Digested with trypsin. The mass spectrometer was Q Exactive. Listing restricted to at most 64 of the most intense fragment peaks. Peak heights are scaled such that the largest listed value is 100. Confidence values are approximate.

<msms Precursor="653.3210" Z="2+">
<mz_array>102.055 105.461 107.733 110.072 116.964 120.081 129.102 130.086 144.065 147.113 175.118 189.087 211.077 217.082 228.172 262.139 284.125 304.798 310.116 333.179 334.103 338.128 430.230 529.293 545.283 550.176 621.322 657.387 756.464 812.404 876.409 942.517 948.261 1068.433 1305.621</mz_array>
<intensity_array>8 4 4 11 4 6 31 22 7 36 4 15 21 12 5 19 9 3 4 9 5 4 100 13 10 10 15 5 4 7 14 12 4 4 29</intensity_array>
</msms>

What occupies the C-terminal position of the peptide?
The residue is lysine (K).

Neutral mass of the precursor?
Multiplying (m/z − 1.00728) by 2 gives a neutral mass of 1304.627 Da.

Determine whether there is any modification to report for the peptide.
Modified: yes (oxidation on M3).

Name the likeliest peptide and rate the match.
DTM(+15.99)GEVKVPADK 99%

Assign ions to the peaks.
y4	430.230
y1	147.113
y1-H2O	129.102
y1-NH3	130.086
y2	262.139
parent-CH4SO 2+	621.322
a2	189.087
b8	876.409
y5	529.293
b2	217.082
y9	942.517
y10 2+	545.283
b5	550.176
y3	333.179
internal-PAD	284.125
E immonium	102.055
y6	657.387
internal-VK	228.172
y7	756.464